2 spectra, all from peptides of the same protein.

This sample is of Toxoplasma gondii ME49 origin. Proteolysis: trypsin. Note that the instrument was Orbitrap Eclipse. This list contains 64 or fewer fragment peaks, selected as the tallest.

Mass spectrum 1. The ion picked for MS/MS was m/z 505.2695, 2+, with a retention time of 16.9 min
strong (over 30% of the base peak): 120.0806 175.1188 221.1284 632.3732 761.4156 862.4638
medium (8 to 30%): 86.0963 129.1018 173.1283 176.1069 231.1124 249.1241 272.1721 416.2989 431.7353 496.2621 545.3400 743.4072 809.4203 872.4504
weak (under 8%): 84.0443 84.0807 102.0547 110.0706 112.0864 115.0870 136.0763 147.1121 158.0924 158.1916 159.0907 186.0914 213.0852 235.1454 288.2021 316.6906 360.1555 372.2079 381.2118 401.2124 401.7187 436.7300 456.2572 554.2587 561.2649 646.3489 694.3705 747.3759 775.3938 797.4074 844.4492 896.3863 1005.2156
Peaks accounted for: y1 +R (175.1188) | y3 +LK (416.2989) | y4 +E (545.3400) | y5 +S (632.3732) | y5^2 (316.6906) | y6 +E (761.4156) | y6^2 (381.2118) | y7 +T (862.4638) | y7^2 (431.7353) | b2 +FT (249.1241) | y1-17 (158.0924) | y6-18 (743.4072) | y6-18^2 (372.2079) | y7-18 (844.4492) | b2-18 (231.1124) | b3-18 (360.1555) | a2 (221.1284) | p-18^2 (496.2621) | imm(E-18) (84.0443) | imm(K-17) (84.0807) | imm(L/I) (86.0963) | imm(E) (102.0547) | imm(R-17) (112.0864) | imm(F) (120.0806)
Assignment: FTESELKR
P(correct): 0.99

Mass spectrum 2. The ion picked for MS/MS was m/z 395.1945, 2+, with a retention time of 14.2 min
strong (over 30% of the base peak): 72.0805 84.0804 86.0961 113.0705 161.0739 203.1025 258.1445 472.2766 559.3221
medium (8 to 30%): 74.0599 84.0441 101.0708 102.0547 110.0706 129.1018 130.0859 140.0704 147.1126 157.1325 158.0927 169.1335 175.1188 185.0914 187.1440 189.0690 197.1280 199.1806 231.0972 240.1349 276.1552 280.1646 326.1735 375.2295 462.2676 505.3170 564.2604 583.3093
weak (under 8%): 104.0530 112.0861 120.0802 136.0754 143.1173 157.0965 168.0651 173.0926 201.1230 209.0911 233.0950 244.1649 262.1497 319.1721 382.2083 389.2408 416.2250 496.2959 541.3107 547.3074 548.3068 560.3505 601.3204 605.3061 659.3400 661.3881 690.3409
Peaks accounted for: y1 +K (147.1126) | y2 +E (276.1552) | y4 +PV (472.2766) | y5 +E (601.3204) | b2 +GM (189.0690) | y1-18 (129.1018) | y1-17 (130.0859) | y2-18 (258.1445) | y5-18 (583.3093) | a2 (161.0739) | int EPV (326.1735) | imm(V) (72.0805) | imm(E-18) (84.0441) | imm(K-17) (84.0804) | imm(E) (102.0547) | imm(M) (104.0530)
Assignment: GMEPVEK
P(correct): 0.99

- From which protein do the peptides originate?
  lipoate--protein ligase (TGME49_271820, S8EYM8).

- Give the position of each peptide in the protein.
  GMEPVEK (345-351), FTESELKR (438-445).

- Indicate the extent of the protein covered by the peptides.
  3%, that is 15 of 476 residues.